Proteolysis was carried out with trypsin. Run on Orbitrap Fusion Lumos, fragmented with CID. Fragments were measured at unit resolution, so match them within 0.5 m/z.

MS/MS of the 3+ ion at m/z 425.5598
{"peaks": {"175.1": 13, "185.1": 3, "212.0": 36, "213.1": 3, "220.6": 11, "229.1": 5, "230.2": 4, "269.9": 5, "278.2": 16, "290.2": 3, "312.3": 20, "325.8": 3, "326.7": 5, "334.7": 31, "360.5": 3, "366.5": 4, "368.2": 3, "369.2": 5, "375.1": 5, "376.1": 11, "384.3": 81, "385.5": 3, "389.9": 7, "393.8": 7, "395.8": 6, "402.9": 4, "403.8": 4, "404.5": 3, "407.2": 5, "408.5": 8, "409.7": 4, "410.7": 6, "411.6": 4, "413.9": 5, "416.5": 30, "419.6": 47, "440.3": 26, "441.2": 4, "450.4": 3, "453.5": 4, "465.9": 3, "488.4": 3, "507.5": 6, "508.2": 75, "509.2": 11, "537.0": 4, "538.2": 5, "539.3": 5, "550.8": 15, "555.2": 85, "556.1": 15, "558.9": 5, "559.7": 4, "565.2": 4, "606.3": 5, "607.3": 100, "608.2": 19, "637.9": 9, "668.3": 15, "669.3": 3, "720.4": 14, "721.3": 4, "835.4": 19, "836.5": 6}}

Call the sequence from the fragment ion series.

The uncharged mass of the precursor at m/z 425.5598 (3+) is 1273.658 Da.

From a start of water plus a proton (19.018), the y ions read from the C-terminal end:
y1 175.1: +156.1 = R
y2 312.3: +137.2 = H
y3 440.3: +128.0 = Q
y4 555.2: +114.9 = D
y5 668.3: +113.1 = L/I
Final y -> MH+: 606.4 = a stretch that the mass alone does not identify

b-ion ladder, read starting at the N-terminus, from a single proton (1.007):
b2 508.2: +507.2 = possibly D + Y, or F + M, or M + M(+15.99), after taking off the terminal +229.16 (order not shown)
b3 607.3: +99.1 = V
b4 720.4: +113.1 = L/I
b5 835.4: +115.0 = D
From the final b ion to the full peptide (MH+, water subtracted): 421.3 = a stretch that the mass alone does not identify

Combined: <gap 507.2>VLDQHR. These steps give only the mass of each gap. L stands for leucine or isoleucine, which have the same mass.

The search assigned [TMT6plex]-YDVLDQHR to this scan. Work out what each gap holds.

[TMT6plex]-YD weighs 507.253, for the gap of 507.2.
Calculated mass 1273.662 Da; observed 1273.658 Da.

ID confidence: confident
Explained peaks: 175.1 y_1, 312.3 y_2, 440.3 y_3, 220.6 y_3^2, 555.2 y_4, 278.2 y_4^2, 668.3 y_5, 334.7 y_5^2, 384.3 y_6^2, 508.2 b_2, 607.3 b_3, 720.4 b_4, 835.4 b_5, 550.8 b_7^2, 419.6 p-H2O^3, 441.2 y_3 M+1, 509.2 b_2 M+1, 556.1 y_4 M+1, 608.2 b_3 M+1, 669.3 y_5 M+1, 721.3 b_4 M+1, 836.5 b_5 M+1